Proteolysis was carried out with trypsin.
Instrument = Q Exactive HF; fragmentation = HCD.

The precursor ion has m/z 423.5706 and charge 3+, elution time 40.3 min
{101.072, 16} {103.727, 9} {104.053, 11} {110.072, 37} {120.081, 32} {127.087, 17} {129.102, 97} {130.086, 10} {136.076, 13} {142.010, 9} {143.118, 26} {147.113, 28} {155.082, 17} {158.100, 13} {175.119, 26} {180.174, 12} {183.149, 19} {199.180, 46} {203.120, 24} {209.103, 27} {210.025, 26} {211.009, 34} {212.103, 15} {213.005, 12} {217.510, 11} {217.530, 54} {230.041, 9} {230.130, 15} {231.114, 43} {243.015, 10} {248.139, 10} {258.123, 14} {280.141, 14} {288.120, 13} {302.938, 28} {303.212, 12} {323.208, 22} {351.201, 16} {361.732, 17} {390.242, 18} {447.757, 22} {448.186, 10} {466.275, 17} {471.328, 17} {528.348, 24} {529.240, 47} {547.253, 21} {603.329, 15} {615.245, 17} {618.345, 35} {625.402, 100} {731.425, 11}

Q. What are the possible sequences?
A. QFVDGPPGPVKK
Confidence: very strong
Competing matches: n/a

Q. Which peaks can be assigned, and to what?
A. a1 at 101.07, imm F at 120.08, y1-H2O at 129.10, y1-NH3 at 130.09, y1 at 147.11, a2 at 248.14, b2-H2O at 258.12, PGPV internal at 351.20, y7++ at 361.73, y8++ at 390.24, y9++ at 447.76, y4 at 471.33, y5 at 528.35, b5-H2O at 529.24, b5 at 547.25, y6 at 625.40

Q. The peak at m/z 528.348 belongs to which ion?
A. For m/z 528.348, the assignment is y5: the last 5 residues (GPVKK), charge 1+.

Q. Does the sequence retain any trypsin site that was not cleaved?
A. 1, C-terminal to K11.

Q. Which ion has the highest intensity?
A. Peak at m/z 625.402, assigned y6: the last 6 residues (PGPVKK), charge 1+.